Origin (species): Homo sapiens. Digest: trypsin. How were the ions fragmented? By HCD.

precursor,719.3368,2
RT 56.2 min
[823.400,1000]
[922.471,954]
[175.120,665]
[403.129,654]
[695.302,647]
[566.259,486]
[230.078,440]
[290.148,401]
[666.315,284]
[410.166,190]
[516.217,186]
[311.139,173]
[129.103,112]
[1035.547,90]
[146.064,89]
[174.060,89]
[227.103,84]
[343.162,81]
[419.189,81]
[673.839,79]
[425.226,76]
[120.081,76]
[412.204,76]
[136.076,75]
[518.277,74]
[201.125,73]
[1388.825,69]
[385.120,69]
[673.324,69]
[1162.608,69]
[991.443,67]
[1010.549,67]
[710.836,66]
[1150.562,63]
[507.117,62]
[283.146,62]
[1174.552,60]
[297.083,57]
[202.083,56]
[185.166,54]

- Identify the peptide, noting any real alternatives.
  [Acetyl]-MNDIVKEFEDR
P(correct): 0.99

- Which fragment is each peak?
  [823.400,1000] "y6"
[922.471,954] "y7"
[175.120,665] "y1"
[403.129,654] "b3"
[695.302,647] "y5"
[566.259,486] "y4"
[230.078,440] "internal ND"
[290.148,401] "y2"
[666.315,284] "?"
[410.166,190] "?"
[516.217,186] "b4"
[311.139,173] "?"
[129.103,112] "?"
[1035.547,90] "y8"
[146.064,89] "a1"
[174.060,89] "b1"
[227.103,84] "?"
[343.162,81] "internal NDI"
[419.189,81] "y3"
[673.839,79] "?"
[425.226,76] "?"
[120.081,76] "Imm-F"
[412.204,76] "y6 2+"
[136.076,75] "?"
[518.277,74] "y8 2+"
[201.125,73] "?"
[1388.825,69] "?"
[385.120,69] "b3-H2O"
[673.324,69] "?"
[1162.608,69] "?"
[991.443,67] "?"
[1010.549,67] "?"
[710.836,66] "precursor-NH3 2+"
[1150.562,63] "y9"
[507.117,62] "?"
[283.146,62] "?"
[1174.552,60] "?"
[297.083,57] "?"
[202.083,56] "internal ND-CO"
[185.166,54] "?"

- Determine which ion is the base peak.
  m/z 823.400, ion y6, the last 6 residues (KEFEDR), charge 1+.

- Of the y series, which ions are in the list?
  y1, y2, y3, y4, y5, y6, y7, y8 and y9.

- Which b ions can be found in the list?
  b1, b3 and b4.